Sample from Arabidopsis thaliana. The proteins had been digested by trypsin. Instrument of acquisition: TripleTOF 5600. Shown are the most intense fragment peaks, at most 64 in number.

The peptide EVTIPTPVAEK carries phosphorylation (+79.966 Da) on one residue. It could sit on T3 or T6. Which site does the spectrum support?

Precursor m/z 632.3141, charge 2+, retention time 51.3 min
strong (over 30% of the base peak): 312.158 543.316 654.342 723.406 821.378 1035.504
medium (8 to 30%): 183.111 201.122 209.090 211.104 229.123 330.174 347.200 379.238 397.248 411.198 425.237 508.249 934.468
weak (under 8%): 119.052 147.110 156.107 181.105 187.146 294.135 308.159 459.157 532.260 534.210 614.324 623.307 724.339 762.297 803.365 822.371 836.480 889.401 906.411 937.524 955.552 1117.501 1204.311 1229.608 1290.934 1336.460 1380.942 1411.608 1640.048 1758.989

The answer is T6, corresponding to EVTIPT(ph)PVAEK. Agreement with y(7)(2+) at 411.198, y(7) at 821.378 and y(8) at 934.468 is found for T6 but not for T3.

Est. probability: 0.99
Annotated peaks: 147.110 y(1), 201.122 a(2), 211.104 b(2)-H2O, 229.123 b(2), 312.158 b(3)-H2O, 411.198 y(7)(2+), 425.237 b(4)-H2O, 543.316 y(5), 623.307 precursor-H2O(2+), 723.406 y(7)-H3PO4, 724.339 y(6), 803.365 y(7)-H2O, 821.378 y(7), 836.480 y(8)-H3PO4, 934.468 y(8), 937.524 y(9)-H3PO4, 1035.504 y(9), 1117.501 b(10)